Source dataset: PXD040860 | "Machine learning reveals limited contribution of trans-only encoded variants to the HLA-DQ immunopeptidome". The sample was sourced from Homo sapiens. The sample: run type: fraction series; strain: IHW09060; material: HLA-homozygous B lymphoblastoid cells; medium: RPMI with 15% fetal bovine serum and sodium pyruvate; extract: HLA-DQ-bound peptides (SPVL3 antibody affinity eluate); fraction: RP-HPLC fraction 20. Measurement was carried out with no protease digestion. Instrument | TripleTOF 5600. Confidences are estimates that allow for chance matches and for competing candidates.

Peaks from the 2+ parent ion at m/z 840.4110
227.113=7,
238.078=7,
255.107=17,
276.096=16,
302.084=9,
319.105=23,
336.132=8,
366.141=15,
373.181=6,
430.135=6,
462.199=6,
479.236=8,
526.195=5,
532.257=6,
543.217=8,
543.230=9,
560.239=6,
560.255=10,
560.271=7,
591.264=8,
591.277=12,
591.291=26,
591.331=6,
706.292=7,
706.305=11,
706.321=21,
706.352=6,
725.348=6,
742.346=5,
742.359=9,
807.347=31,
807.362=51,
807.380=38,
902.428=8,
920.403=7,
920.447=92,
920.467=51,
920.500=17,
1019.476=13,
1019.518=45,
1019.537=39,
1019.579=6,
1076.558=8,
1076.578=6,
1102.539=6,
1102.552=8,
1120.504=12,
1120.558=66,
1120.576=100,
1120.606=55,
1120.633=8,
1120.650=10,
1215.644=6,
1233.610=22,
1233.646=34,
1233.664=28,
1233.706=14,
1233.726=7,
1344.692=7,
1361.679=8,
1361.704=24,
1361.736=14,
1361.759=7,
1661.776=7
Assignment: GNM[Oxidation]QLTVLTDRSQGGS
Chance of being right: 99%
Mods: oxidation on M3 | Chemical formula: C66H114N22O27S | Theoretical neutral mass: 1678.7944 Da | Precursor mass error: +7.7 ppm | Intensity explained: 41% | Backbone bonds with an ion: 8 of 15 | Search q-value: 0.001 | Protein: Lysosomal alpha-mannosidase (MAN2B1, O00754) | Organism: Homo sapiens | Order taken from the database: G1-M3, R11-S16
Peak annotations:
591.29,y6
706.31,y7
807.36,y8
920.45,y9
1019.52,y10
1120.56,y11
1233.65,y12
1361.70,y13
319.11,b3
560.26,b5
902.43,y9-H2O
1102.55,y11-H2O
1215.64,y12-H2O
1344.69,y13-NH3
255.11,b3-CH4SO
302.08,b3-NH3
430.14,b4-NH3
543.22,b5-NH3
742.36,b7-H2O
532.26,a5
373.18,int. TDR